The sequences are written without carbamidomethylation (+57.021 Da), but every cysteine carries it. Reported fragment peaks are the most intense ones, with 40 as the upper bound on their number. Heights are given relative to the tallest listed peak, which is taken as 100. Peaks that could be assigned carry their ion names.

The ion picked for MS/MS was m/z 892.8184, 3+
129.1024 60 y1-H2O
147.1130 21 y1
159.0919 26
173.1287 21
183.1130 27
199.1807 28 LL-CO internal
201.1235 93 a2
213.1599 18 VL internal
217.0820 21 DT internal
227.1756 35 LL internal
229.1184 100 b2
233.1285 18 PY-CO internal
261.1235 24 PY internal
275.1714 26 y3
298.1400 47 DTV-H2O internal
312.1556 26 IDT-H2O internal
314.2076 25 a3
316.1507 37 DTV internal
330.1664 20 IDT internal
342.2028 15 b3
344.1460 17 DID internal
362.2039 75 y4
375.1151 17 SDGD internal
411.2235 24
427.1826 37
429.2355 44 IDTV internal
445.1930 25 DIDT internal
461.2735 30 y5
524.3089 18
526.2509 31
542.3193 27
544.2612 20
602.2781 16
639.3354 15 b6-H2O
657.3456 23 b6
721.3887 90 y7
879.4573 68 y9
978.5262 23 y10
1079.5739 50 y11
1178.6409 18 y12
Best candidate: IDIDTVLLISDGDKVTVGTPYVSGAK
Probability: 0.90
PTMs: none; Elemental formula: C119H198N28O41; Calculated mass: 2675.4269 Da; Cleavages seen: 12 of 25; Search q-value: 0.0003; Protein match: Large ribosomal subunit protein bL21 (rplU, Q73LW1); Protein positions: 33-58; Species: Treponema denticola; Residues whose order the peaks leave open: I1-D2, D4-V6, L7-K14, G18-T19, P20-Y21, G24-A25

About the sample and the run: The sample under study is from Treponema denticola ATCC 35405. The sample: strain: ATCC 35405. Cleaved with trypsin. Instrument: Q Exactive (fragmentation by HCD).